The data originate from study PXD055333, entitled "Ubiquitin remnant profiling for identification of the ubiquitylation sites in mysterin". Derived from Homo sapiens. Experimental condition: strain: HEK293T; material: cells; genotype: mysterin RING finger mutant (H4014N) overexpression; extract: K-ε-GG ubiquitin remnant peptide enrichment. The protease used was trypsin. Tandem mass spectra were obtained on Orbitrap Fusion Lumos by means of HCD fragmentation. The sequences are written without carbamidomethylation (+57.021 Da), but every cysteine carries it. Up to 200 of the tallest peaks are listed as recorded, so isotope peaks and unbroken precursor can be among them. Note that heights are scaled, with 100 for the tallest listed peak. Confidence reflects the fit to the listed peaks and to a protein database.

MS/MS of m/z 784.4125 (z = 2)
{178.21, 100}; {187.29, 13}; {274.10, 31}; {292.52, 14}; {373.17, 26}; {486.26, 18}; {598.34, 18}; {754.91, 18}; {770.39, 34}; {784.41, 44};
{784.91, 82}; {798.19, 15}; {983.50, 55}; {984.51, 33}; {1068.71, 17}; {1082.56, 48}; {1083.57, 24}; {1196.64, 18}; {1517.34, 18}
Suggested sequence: SGEVLVNVK[GG]EHSR, probability 0.90
Formula: C65H110N22O23
Precursor error: -0.6 ppm
Cleavages seen: 5 of 12
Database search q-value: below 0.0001
From protein: Eukaryotic translation initiation factor 3 subunit I (EIF3I, Q13347)
Measured neutral mass: 1566.810 Da
Residues whose order the peaks leave open: S1-E3, N7-V8, K9-R13
Matched peaks: precursor 2+ isotope 784.91; y7 983.50; y8 1082.56; precursor 2+ 784.41; y5 770.39; y7 isotope 984.51; b3 274.10; b4 373.17; y8 isotope 1083.57; y9 2+ 598.34; b5 486.26